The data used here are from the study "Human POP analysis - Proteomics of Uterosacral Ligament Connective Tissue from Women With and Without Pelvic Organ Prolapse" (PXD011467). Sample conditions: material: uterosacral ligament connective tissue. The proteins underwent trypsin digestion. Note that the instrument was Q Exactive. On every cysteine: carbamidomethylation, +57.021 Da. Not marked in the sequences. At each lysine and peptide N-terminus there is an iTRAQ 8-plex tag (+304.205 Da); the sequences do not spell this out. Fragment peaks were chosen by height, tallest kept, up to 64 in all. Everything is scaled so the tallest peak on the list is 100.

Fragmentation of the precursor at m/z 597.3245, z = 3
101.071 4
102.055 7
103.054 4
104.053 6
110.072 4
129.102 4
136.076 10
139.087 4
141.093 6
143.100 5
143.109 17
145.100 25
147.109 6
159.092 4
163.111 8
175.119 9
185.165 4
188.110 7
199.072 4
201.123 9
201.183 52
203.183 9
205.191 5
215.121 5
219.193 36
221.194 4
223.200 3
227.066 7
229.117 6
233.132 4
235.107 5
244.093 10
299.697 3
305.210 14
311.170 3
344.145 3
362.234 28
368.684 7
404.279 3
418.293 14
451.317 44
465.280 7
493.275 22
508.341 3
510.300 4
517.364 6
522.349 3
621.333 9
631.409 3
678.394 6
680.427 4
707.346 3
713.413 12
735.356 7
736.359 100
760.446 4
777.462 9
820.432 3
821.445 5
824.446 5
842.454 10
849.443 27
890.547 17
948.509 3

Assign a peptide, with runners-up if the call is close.
1. GMQDLVEDFK - very strong

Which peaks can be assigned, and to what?
immonium Q = 101.07, immonium E = 102.06, immonium M = 104.05, int DL-CO = 201.12, int DL = 229.12, int QD = 244.09, y2^2 = 299.70, tag ion = 305.21, int VED = 344.15, b1 = 362.23, y1 = 451.32, a2 = 465.28, b2 = 493.28, b3 = 621.33, y3 = 713.41, b4 = 736.36, a5 = 821.45, y4-H2O = 824.45, y4 = 842.45, b5 = 849.44, b6 = 948.51

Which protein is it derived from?
Keratin, type II cytoskeletal 6A (KRT6A, P02538), residues 241 to 250.